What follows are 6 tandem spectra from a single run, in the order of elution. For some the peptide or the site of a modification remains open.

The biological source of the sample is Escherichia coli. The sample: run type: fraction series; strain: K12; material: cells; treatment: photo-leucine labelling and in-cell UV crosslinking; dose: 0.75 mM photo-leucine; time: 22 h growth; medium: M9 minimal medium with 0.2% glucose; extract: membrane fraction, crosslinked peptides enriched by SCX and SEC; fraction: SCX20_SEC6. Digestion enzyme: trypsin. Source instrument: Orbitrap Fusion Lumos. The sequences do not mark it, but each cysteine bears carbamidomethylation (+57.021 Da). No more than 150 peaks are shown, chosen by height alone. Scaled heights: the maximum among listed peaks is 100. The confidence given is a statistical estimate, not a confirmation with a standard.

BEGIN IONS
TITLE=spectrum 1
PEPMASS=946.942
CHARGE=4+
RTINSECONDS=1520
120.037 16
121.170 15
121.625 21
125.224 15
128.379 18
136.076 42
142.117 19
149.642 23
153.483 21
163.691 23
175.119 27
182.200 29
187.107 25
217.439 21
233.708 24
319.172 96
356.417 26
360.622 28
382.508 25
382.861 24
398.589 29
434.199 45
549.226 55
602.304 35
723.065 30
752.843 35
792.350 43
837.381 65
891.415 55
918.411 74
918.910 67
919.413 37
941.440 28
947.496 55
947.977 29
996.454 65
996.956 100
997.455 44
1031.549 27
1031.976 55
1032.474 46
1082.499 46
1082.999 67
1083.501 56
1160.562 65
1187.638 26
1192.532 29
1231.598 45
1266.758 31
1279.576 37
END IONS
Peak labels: 996.956: y20(2+) iso1; 319.172: y3; 918.411: y18(2+); 918.910: y18(2+) iso1; 1082.999: y22(2+) iso1; 996.454: y20(2+); 1160.562: b10; 1083.501: y22(2+) iso2; 1031.976: y21(2+); 891.415: y8; 549.226: y5; 1082.499: y22(2+); 1032.474: y21(2+) iso1; 1231.598: b11; 434.199: y4; 997.455: y20(2+) iso2; 792.350: y7; 136.076: Imm-Y; 1279.576: y12; 919.413: y18(2+) iso2; 752.843: b14-H2O(2+); 175.119: y1; 187.107: internal SV
Peptide call: LEGDLM[Oxidation]RTEVAGM[Oxidation]SVTAGVYGAAGHSSVDVKDDDGSR (prob. 0.90)
Matched intensity: 63%; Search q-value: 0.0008; Species: Escherichia coli

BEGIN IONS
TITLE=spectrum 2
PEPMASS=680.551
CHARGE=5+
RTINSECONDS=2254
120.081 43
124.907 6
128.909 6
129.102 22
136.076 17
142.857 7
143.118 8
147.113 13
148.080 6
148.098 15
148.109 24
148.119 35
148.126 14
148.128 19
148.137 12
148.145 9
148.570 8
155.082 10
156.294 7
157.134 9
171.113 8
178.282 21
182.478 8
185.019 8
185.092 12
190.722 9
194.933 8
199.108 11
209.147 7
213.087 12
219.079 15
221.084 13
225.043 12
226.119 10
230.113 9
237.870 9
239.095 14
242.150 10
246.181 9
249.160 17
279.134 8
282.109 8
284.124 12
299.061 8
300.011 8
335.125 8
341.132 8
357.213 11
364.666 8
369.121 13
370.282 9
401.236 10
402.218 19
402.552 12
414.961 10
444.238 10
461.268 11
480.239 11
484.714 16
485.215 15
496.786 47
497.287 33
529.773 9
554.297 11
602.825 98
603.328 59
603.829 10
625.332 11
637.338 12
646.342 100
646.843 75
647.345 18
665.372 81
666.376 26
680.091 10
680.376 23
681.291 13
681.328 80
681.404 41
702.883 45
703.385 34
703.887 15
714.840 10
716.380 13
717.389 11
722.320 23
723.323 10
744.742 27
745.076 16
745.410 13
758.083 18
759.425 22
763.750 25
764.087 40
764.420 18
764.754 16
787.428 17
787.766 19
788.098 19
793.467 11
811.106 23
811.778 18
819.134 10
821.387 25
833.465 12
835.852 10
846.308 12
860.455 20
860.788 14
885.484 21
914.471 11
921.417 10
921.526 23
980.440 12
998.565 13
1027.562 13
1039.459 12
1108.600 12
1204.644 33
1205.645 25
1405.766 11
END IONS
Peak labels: 646.342: y13(2+); 602.825: y12(2+); 665.372: y6; 646.843: y13(2+) iso1; 603.328: y12(2+) iso1; 496.786: y10(2+); 702.883: y14(2+); 120.081: Imm-F; 764.087: y23(3+) iso1; 703.385: y14(2+) iso1; 497.287: y10(2+) iso1; 1204.644: y12; 744.742: y22(3+); 666.376: y6 iso1; 821.387: b8; 763.750: y23(3+); 1205.645: y12 iso1; 921.526: y9; 722.320: b7; 811.106: y25(3+); 759.425: y15(2+); 129.102: y1-H2O; 787.766: y24(3+) iso1; 788.098: y24(3+) iso2; 402.218: y12(3+); 764.420: y23(3+) iso2; 647.345: y13(2+) iso2; 787.428: y24(3+); 745.076: y22(3+) iso1; 764.754: y23(3+) iso3; 219.079: internal M[Oxidation]A; 703.887: y14(2+) iso2; 147.113: y1; 745.410: y22(3+) iso2; 284.124: internal PDA; 637.338: y13-H2O(2+); 185.092: internal SP; 213.087: internal PD; 402.552: y12(3+) iso1; 1039.459: b10; 357.213: y3-NH3; 461.268: y9(2+); 554.297: y11(2+); 793.467: y7; 226.119: internal AGP; 723.323: b7 iso1; 155.082: internal GP; 603.829: y12(2+) iso2; 246.181: y2; 143.118: internal GI-CO; 171.113: internal GI
Peptide call: FGISEGMVM[Oxidation]AAGPGGKDIFLLSPDAGAKPGHQVK (prob. 0.98)
Matched intensity: 58%; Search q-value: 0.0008; Species: Escherichia coli

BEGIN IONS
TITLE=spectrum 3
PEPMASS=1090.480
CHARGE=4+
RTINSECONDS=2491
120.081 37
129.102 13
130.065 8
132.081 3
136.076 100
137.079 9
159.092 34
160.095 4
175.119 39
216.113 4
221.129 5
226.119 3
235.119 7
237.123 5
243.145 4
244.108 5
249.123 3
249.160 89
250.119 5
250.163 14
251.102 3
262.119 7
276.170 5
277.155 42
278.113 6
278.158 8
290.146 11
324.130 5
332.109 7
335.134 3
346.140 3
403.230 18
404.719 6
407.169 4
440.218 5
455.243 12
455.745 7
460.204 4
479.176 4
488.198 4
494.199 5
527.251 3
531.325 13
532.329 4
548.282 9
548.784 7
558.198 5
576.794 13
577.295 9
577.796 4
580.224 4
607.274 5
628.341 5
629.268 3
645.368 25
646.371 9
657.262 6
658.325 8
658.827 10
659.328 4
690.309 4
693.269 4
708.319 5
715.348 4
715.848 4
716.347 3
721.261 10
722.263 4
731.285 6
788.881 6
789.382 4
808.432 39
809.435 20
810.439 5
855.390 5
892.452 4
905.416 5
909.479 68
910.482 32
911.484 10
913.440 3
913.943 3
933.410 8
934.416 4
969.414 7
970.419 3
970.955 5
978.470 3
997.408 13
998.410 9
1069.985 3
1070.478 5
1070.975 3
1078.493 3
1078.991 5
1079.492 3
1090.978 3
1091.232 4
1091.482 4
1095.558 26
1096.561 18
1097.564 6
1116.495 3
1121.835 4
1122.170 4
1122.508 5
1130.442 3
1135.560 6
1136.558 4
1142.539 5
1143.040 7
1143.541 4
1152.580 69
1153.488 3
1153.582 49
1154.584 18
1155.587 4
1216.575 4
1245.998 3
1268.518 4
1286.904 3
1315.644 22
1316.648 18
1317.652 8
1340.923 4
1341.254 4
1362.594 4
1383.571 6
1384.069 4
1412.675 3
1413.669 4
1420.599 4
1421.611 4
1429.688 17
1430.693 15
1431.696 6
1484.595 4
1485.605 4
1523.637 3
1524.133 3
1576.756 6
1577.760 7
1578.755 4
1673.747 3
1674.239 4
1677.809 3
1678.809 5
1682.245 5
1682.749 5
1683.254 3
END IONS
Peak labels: 136.076: Imm-Y; 249.160: a2; 1152.580: y9; 909.479: y7; 1153.582: y9 iso1; 277.155: b2; 808.432: y6; 175.119: y1; 120.081: Imm-F; 159.092: Imm-W; 910.482: y7 iso1; 1095.558: y8; 645.368: y5; 1315.644: y10; 809.435: y6 iso1; 1154.584: y9 iso2; 403.230: y3; 1316.648: y10 iso1; 1096.561: y8 iso1; 1429.688: y11; 1430.693: y11 iso1; 250.163: a2 iso1; 576.794: y9(2+); 531.325: y4; 997.408: b8; 455.243: y7(2+); 290.146: y2; 658.827: y10(2+) iso1; 911.484: y7 iso2; 137.079: Imm-Y iso1; 548.282: y8(2+); 646.371: y5 iso1; 998.410: b8 iso1; 577.295: y9(2+) iso1; 933.410: b8-CH4SO; 1317.652: y10 iso2; 658.325: y10(2+); 278.158: b2 iso1; 1577.760: y12 iso1; 235.119: internal HP; 1143.040: y18(2+) iso1; 332.109: internal TDD; 455.745: y7(2+) iso1; 262.119: internal FN; 969.414: a8; 548.784: y8(2+) iso1; 1576.756: y12; 404.719: y6(2+); 278.113: internal NY; 1383.571: b24-NH3(2+); 1097.564: y8 iso2; 1135.560: y9-NH3; 1431.696: y11 iso2; 788.881: y12(2+); 250.119: internal NY-CO; 221.129: internal FT-CO; 1078.991: y17(2+) iso1; 244.108: internal GW; 440.218: b3; 1678.809: y13 iso1; 1142.539: y18(2+); 628.341: y5-NH3; 810.439: y6 iso2; 276.170: internal FK; 1070.478: y17-NH3(2+) iso1; 324.130: internal GEH; 715.348: y11(2+); 934.416: b8-CH4SO iso1; 1155.587: y9 iso3; 1143.541: y18(2+) iso2; 659.328: y10(2+) iso2; 216.113: internal GW-CO; 479.176: internal TDDF; 892.452: y7-NH3; 1421.611: b13-CH4SO iso1; 1384.069: b24-NH3(2+) iso1; 577.796: y9(2+) iso2; 488.198: internal PSTSD; 1578.755: y12 iso2; 789.382: y12(2+) iso1; 532.329: y4 iso1; 1485.605: b13 iso1; 1420.599: b13-CH4SO; 160.095: Imm-W iso1; 243.145: internal NK; 715.848: y11(2+) iso1; 1484.595: b13; 407.169: internal YGW; 1136.558: y9-NH3 iso1; 460.204: internal KTDD; 251.102: internal YS; 527.251: b4; 249.123: internal FT; 1069.985: y17-NH3(2+); 1070.975: y17-NH3(2+) iso2; 1677.809: y13; 1078.493: y17(2+); 1079.492: y17(2+) iso2; 335.134: internal NYG; 716.347: y11(2+) iso2; 970.419: a8 iso1
Peptide call: YLYSM[Oxidation]GEHPSTSDQDNSFKTDDFTFNYGWTYNKLDR (prob. 0.99)
Matched intensity: 85%; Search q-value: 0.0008; Species: Escherichia coli

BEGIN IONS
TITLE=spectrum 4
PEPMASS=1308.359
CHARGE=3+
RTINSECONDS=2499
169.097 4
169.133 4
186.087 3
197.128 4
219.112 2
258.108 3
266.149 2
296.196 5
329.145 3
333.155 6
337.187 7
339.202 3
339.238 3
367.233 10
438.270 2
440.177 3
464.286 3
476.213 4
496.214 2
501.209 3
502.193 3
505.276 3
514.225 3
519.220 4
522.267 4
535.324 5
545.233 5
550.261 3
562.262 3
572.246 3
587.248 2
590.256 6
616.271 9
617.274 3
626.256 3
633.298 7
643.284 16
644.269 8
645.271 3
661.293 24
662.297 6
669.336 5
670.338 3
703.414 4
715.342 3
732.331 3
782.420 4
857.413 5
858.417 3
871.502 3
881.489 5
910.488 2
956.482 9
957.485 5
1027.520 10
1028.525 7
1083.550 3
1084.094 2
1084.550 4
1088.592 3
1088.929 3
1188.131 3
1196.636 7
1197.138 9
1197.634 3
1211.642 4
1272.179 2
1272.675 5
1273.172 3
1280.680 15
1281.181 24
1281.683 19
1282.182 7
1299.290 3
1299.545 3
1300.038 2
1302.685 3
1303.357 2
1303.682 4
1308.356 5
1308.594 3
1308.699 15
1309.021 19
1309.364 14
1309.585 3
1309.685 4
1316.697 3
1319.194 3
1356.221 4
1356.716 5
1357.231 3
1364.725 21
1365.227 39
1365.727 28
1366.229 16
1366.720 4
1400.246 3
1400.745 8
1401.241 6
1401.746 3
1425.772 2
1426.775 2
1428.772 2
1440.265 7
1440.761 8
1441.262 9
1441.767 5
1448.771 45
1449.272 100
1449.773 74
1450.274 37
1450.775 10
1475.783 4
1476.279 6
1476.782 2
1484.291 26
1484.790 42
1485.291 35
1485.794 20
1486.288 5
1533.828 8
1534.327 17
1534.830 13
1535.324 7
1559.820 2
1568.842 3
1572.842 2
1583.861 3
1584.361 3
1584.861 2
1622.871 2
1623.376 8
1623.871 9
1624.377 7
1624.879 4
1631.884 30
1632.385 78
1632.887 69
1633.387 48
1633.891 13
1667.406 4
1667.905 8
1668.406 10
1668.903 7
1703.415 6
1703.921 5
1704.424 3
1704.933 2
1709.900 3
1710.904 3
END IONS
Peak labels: 1449.272: y26(2+) iso1; 1632.385: y30(2+) iso1; 1449.773: y26(2+) iso2; 1632.887: y30(2+) iso2; 1633.387: y30(2+) iso3; 1448.771: y26(2+); 1484.790: y27(2+) iso1; 1365.227: y24(2+) iso1; 1450.274: y26(2+) iso3; 1485.291: y27(2+) iso2; 1631.884: y30(2+); 1365.727: y24(2+) iso2; 1484.291: y27(2+); 1281.181: y22(2+) iso1; 661.293: b7; 1364.725: y24(2+); 1485.794: y27(2+) iso3; 1281.683: y22(2+) iso2; 1534.327: y28(2+) iso1; 1366.229: y24(2+) iso3; 643.284: b7-H2O; 1280.680: y22(2+); 1308.699: p(3+) iso1; 1534.830: y28(2+) iso2; 1668.406: y31(2+) iso2; 367.233: internal APVV; 1027.520: b11; 956.482: b10; 1197.138: y20(2+) iso1; 1441.262: y26-NH3(2+) iso2; 1623.871: y30-NH3(2+) iso1; 1667.905: y31(2+) iso1; 1623.376: y30-NH3(2+); 1533.828: y28(2+); 1440.761: y26-NH3(2+) iso1; 1400.745: y25(2+) iso1; 644.269: b7-NH3; 1440.265: y26-NH3(2+); 337.187: internal APAP; 1196.636: y20(2+); 1668.903: y31(2+) iso3; 633.298: a7; 1282.182: y22(2+) iso3; 1535.324: y28(2+) iso3; 1028.525: b11 iso1; 1624.377: y30-NH3(2+) iso2; 1476.279: y27-NH3(2+) iso1; 662.297: b7 iso1; 333.155: b3; 1401.241: y25(2+) iso2; 590.256: b6; 669.336: y5; 1308.356: p(3+); 881.489: y7; 296.196: internal PVV; 1441.767: y26-NH3(2+) iso3; 1272.675: y22-NH3(2+) iso1; 957.485: b10 iso1; 1356.716: y24-NH3(2+) iso1; 535.324: internal PVVAPA; 857.413: b9; 782.420: y6; 197.128: internal PV; 1475.783: y27-NH3(2+); 169.097: internal AP; 519.220: b5; 522.267: y4; 1624.879: y30-NH3(2+) iso3; 1084.550: y9 iso1; 1667.406: y31(2+); 1356.221: y24-NH3(2+); 169.133: internal PV-CO; 1211.642: y10; 1083.550: y9; 329.145: internal GEAA; 1400.246: y25(2+); 339.202: internal AAPV; 572.246: b6-H2O; 1709.900: y14; 645.271: b7-NH3 iso1; 562.262: a6; 502.193: b5-NH3; 258.108: internal GEA; 501.209: b5-H2O; 186.087: internal GQ; 505.276: internal PAPAPA; 1188.131: y20-NH3(2+); 858.417: b9 iso1; 1197.634: y34(3+); 1401.746: y25(2+) iso3; 670.338: y5 iso1; 1302.685: p-NH3(3+); 1710.904: y14 iso1; 464.286: internal PVVAP; 1273.172: y22-NH3(2+) iso2; 266.149: internal PAP; 1622.871: y30-H2O(2+); 1426.775: y12 iso1; 1572.842: y13; 1272.179: y22-NH3(2+); 910.488: y15-H2O(2+); 1425.772: y12; 1476.782: y27-NH3(2+) iso2
Peptide call: FGQGEAAPVVAPAPAPAPEVQTKHFTLKSDVLFNFNK (prob. 0.99)
Matched intensity: 86%; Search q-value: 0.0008; Species: Escherichia coli

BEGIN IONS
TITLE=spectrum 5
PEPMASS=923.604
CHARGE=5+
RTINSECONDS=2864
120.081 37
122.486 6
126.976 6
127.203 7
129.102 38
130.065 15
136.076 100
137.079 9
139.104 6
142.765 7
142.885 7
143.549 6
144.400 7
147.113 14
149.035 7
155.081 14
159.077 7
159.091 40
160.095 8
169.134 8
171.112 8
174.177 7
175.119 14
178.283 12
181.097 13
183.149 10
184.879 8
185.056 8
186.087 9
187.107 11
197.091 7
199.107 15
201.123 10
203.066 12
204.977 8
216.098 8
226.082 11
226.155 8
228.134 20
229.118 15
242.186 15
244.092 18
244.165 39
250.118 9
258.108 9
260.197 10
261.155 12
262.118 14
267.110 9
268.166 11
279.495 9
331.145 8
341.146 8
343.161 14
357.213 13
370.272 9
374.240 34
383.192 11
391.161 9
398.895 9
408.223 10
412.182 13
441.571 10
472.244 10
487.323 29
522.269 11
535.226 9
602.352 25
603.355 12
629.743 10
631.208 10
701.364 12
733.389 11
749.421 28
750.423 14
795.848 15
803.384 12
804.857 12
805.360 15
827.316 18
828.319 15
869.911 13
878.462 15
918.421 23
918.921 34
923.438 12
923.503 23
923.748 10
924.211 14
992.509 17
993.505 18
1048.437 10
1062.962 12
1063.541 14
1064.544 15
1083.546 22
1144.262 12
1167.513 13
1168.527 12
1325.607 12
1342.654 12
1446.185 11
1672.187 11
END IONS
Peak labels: 136.076: Imm-Y; 159.091: Imm-W; 244.165: y4(2+); 129.102: y1-H2O; 120.081: Imm-F; 374.240: y3; 487.323: y4; 749.421: y6; 602.352: y5; 993.505: y8 iso1; 992.509: y8; 242.186: y2-H2O; 878.462: y7; 1064.544: y9 iso1; 750.423: y6 iso1; 147.113: y1; 1063.541: y9; 343.161: internal VDQ; 357.213: y3-NH3; 603.355: y5 iso1; 260.197: y2; 391.161: internal NEF; 137.079: Imm-Y iso1; 160.095: Imm-W iso1
Peptide call: GGNM[Oxidation]VDQDWMDSSNPGTWTDESRHPDTQLNYANEFDLNIK (prob. 0.30) / GGNMVDQDWM[Oxidation]DSSNPGTWTDESRHPDTQLNYANEFDLNIK (prob. 0.25)
Positional isomers that this scan does not fully resolve.

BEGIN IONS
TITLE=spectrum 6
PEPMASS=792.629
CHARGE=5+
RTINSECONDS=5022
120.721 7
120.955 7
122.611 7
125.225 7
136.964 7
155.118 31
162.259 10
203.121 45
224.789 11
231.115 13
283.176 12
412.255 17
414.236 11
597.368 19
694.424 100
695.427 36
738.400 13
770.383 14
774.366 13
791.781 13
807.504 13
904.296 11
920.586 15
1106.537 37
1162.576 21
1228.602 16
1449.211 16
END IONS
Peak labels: 694.424: y7; 203.121: a2; 695.427: y7 iso1; 597.368: y6; 412.255: y4; 920.586: y9; 231.115: b2; 807.504: y8; 283.176: internal PGK
Peptide call: VMSDAFIKAEM[Oxidation]ELFAAQAKEVDIIVTTALIPGKPAPK (prob. 0.55)